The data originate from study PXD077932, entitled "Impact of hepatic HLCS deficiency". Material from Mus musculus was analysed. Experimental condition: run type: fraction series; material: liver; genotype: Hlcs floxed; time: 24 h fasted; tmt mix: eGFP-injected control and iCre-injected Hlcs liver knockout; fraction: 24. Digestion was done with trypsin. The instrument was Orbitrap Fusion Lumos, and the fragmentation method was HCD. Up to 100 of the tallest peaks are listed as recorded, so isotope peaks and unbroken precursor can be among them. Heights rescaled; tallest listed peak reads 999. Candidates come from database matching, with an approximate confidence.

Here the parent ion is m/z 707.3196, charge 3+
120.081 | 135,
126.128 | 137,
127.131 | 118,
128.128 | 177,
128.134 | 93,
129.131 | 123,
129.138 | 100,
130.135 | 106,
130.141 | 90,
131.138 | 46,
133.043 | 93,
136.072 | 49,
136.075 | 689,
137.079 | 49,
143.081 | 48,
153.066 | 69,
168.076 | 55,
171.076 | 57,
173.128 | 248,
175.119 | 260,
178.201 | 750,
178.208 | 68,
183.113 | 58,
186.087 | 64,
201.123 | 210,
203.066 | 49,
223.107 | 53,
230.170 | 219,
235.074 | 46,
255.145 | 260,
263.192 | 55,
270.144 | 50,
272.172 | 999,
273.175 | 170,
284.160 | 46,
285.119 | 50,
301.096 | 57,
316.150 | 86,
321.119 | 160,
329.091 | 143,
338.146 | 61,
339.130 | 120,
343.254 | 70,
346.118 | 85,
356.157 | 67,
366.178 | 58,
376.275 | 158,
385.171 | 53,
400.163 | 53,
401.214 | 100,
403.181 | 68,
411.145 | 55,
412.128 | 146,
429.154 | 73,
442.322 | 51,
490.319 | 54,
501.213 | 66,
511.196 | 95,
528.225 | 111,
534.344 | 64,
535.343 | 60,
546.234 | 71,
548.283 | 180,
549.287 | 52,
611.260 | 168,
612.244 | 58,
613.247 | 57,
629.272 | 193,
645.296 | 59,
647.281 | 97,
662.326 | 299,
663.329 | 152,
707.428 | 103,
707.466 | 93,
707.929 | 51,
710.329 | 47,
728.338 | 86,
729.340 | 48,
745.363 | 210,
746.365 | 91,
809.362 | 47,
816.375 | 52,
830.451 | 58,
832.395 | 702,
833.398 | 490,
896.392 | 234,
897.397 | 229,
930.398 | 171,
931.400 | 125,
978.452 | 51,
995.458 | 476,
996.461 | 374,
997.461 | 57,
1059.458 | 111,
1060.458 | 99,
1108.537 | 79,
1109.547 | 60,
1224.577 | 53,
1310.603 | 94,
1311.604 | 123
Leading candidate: QGC[+57.0215]TVTVSDLYSM[+15.9949]NFEPR
Assignment confidence: very high, 99%
Precursor error: +0.9 ppm; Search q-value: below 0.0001; Source protein: Ribosyldihydronicotinamide dehydrogenase [quinone] (Nqo2, Q9JI75); Position in protein: 33-50; Order taken from the database: Q1-G2, T4-V5, V7-L10
Peaks accounted for: 272.17 is y2, 832.40 is y7-CH4SO, 136.08 is immonium Y, 833.40 is y7-CH4SO M+1, 995.46 is y8-CH4SO, 996.46 is y8-CH4SO M+1, 662.33 is y5, 255.15 is y2-NH3, 175.12 is y1, 173.13 is int(TV-CO), 896.39 is y7, 897.40 is y7 M+1, 201.12 is int(TV), 745.36 is y6-CH4SO, 629.27 is b6-H2O, 548.28 is y4, 128.13 is reporter, 930.40 is b9-H2O, 273.18 is y2 M+1, 663.33 is y5 M+1, 329.09 is b3-NH3, 126.13 is reporter, 120.08 is immonium F, 931.40 is b9-H2O M+1, 129.13 is reporter, 1311.60 is y11-CH4SO M+1, 127.13 is reporter, 528.23 is b5-H2O, 1059.46 is y8, 130.14 is reporter, 401.21 is y3, 129.14 is reporter, 1060.46 is y8 M+1, 647.28 is b6, 1310.60 is y11-CH4SO, 128.13 is reporter, 133.04 is immonium C(cam), 746.37 is y6-CH4SO M+1, 130.14 is reporter, 728.34 is b7-H2O, 316.15 is int(SDL), 346.12 is b3, 1108.54 is y9-CH4SO, 429.15 is b4-H2O, 546.23 is b5, 403.18 is int(TVSD), 186.09 is b2, 1109.55 is y9-CH4SO M+1, 645.30 is y5-NH3, 183.11 is int(TV-H2O), 997.46 is y8-CH4SO M+2, 168.08 is b2-H2O, 549.29 is y4 M+1, 203.07 is int(SD), 137.08 is immonium Y M+1, 729.34 is b7-H2O M+1, 809.36 is y6, 131.14 is reporter, 235.07 is int(SM[+15.9949])